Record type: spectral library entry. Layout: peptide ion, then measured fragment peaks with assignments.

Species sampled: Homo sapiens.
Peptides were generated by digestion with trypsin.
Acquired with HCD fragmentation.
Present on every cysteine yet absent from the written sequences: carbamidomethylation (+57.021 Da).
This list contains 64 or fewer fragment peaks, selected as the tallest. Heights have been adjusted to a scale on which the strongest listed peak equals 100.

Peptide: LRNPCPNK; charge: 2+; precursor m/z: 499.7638
  [129.102 53] <y_1-H2O>
  [130.086 16] <y_1-NH3>
  [133.043 3] <imm(C(cam))>
  [147.113 19] <y_1>
  [167.082 6]
  [184.108 7] <int NP-CO>
  [185.092 2]
  [209.092 6]
  [212.103 16] <int NP>
  [213.087 8]
  [226.119 6]
  [227.103 2]
  [227.150 6]
  [229.129 2]
  [230.096 4] <int PC-CO>
  [230.113 2]
  [241.148 3] <b_4²⁺>
  [244.129 10] <y_2-NH3>
  [249.661 37]
  [253.166 23] <b_2-NH3>
  [258.091 6] <int PC>
  [261.156 12] <y_2>
  [270.193 15] <b_2>
  [271.140 2]
  [272.124 3]
  [275.658 16]
  [298.652 2]
  [299.145 3]
  [307.166 33]
  [312.649 2] <b_5-NH3²⁺>
  [321.163 5] <b_5²⁺>
  [323.171 17]
  [340.199 3] <y_3-H2O>
  [341.182 22] <y_3-NH3>
  [356.241 6] <a_3>
  [358.208 37] <y_3>
  [367.209 8] <b_3-NH3>
  [372.133 5] <int NPC>
  [384.235 43] <b_3>
  [396.199 4]
  [404.200 3]
  [464.262 3] <b_4-NH3>
  [469.186 2] <int NPCP>
  [481.287 7] <b_4>
  [482.245 3]
  [491.250 13] <prec-NH3²⁺>
  [518.239 4] <y_4>
  [524.331 5]
  [550.310 29]
  [596.298 2]
  [613.324 61] <a_5>
  [615.291 7] <y_5>
  [624.292 4] <b_5-NH3>
  [641.319 100] <b_5>
  [729.336 5] <y_6>
  [755.398 8]
  [781.413 8]
  [807.394 2]
  [824.420 10] <a_7>
  [852.415 28] <b_7>
  [853.401 37]
  [868.412 4] <y_7-NH3>
  [869.445 4]
  [870.425 8]
Match probability: 99%